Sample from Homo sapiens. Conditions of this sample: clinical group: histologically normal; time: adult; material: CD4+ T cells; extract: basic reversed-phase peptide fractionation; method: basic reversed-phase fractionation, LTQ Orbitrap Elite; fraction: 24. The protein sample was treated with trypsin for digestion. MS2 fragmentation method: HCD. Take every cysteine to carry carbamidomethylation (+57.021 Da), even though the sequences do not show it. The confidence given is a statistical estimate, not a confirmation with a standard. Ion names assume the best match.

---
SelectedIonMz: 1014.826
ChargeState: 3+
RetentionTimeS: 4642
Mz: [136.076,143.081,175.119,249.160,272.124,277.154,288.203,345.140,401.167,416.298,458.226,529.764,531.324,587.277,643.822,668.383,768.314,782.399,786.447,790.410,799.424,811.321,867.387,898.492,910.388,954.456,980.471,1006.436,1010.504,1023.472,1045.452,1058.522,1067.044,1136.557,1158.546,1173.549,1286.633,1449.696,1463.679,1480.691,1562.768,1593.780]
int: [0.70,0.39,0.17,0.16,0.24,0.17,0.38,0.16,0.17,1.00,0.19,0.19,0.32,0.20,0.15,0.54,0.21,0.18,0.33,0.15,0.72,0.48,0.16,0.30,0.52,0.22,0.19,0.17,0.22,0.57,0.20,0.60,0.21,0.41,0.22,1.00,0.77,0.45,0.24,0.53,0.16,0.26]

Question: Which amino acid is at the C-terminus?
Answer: Residue: lysine (K).

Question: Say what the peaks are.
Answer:
y3 +LRK	416.298
y4 +D	531.324
y5 +H	668.383
y6 +M	799.424
y7 +V	898.492
y8 +C	1058.522
y8²⁺	529.764
y9 +D	1173.549
y9²⁺	587.277
y10 +L	1286.633
y10²⁺	643.822
y11 +Y	1449.696
y12 +L	1562.768
y17²⁺	1010.504
y18²⁺ +I	1067.044
b1 +(carb)-V	143.081
b2 +E	272.124
b3 +E	401.167
b7	811.321
b8 +V	910.388
b9 +I	1023.472
b10 +L	1136.557
b14	1480.691
b15 +L	1593.780
y6-NH3	782.399
internal LY-CO	249.160
internal LY	277.154
internal GTGE	345.140
imm(Y)	136.076

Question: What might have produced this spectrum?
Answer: (carb)-VEESGEHVILGTGELYLDCVMHDLRK, 99%

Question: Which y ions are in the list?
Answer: y3, y4, y5, y6, y7, y8, y9, y10, y11, y12, y17 and y18.

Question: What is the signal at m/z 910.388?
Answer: Assignment for m/z 910.388: b8, i.e. the first 8 residues (VEESGEHV), charge 1+.

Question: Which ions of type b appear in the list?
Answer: b1, b2, b3, b7, b8, b9, b10, b14 and b15.

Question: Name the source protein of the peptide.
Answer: 116 kDa U5 small nuclear ribonucleoprotein component (EFTUD2, Q15029), residues 621 to 646.